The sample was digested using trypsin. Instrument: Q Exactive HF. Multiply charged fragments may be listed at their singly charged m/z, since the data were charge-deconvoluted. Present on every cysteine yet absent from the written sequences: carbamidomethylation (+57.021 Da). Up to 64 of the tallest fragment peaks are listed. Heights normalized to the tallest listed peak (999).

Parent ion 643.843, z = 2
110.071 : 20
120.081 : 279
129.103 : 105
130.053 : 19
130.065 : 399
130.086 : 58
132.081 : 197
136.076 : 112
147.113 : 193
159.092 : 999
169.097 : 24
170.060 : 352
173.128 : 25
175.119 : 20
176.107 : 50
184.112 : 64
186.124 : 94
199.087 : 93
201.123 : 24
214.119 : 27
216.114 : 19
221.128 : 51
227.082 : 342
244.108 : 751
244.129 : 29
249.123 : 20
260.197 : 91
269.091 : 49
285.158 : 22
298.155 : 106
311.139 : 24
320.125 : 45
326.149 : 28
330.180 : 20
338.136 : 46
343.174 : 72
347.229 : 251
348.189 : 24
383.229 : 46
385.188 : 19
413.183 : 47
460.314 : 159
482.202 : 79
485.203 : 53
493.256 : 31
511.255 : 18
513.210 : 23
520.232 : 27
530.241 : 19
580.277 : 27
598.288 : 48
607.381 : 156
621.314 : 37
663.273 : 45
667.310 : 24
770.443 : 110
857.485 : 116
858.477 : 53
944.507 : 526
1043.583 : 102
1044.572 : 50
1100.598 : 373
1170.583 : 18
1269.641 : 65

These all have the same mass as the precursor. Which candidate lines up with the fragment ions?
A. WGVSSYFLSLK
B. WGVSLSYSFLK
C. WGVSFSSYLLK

The peptide is WGVSSYFLSLK (A). Matching the b and y ions to the spectrum gives 12 for A, 8 for B and 8 for C.

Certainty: 0.99
Fragment matches: {"y1": 147.11, "y2": 260.20, "y3": 347.23, "y4": 460.31, "y5": 607.38, "y6": 770.44, "y7": 857.49, "y8": 944.51, "y9": 1043.58, "y10": 1100.60, "b2": 244.11, "b3": 343.17, "y1-H2O": 129.10, "y1-NH3": 130.09, "a2": 216.11, "internal-LS-CO": 173.13, "internal-LS": 201.12, "internal-GVS": 244.13, "internal-YF": 311.14, "internal-SSY-H2O": 320.13, "internal-FLS-H2O": 330.18, "internal-SSY": 338.14, "internal-FLS": 348.19, "internal-SSYF": 485.20, "internal-SYFL": 511.26, "imm. F": 120.08, "imm. Y": 136.08, "imm. W": 159.09}